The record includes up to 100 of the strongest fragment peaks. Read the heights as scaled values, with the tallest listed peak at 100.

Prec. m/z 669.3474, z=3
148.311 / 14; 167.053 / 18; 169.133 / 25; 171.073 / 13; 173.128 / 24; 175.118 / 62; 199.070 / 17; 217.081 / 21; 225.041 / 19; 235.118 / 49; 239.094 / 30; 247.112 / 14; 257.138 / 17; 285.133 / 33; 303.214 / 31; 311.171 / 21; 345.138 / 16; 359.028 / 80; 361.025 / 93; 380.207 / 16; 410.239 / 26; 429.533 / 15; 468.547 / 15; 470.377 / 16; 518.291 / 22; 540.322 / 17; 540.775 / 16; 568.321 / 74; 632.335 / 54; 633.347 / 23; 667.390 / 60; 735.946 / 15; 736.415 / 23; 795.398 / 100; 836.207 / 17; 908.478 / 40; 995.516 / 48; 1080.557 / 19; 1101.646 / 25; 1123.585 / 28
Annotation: 175.118 -> y1 | 518.291 -> y4 | 632.335 -> y5 | 795.398 -> y6 | 908.478 -> y7 | 995.516 -> y8 | 1123.585 -> y9 | 285.133 -> b2 | 568.321 -> b5 | 667.390 -> b6 | 380.207 -> b3-H2O | 736.415 -> b7-H2O | 1080.557 -> b10-H2O | 540.775 -> b10-H2O^2+ | 257.138 -> a2 | 199.070 -> internal SE-H2O | 217.081 -> internal SE | 345.138 -> internal SEQ
Sequence: HFLGLVSEQSLYNLTER
How sure: 99%
Modified residues: none; Molecular formula: C90H140N24O28; Monoisotopic mass: 2005.0269 Da; Precursor mass error: -3.2 ppm; Bond coverage: 10 of 16; Protein match: Putative Aldo-keto reductase (NITMOv2_2276, A0A0K2GDJ8); Organism: Nitrospira moscoviensis

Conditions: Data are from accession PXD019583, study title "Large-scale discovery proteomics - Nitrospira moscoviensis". The analysed material came from Nitrospira moscoviensis. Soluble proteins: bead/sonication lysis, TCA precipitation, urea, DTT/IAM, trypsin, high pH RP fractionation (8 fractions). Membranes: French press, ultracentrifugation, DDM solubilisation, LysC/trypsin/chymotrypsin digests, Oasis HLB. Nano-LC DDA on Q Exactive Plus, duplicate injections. Recorded for this sample: run type: fraction series; strain: M-1; genome: NZ_CP011801.1; material: cells; medium: NOB mineral salts medium with nitrite; setting: membrane bioreactor, steady state; extract: soluble protein fraction, high pH reversed-phase fractionated; fraction: high pH fraction 8. Proteins were proteolysed with trypsin.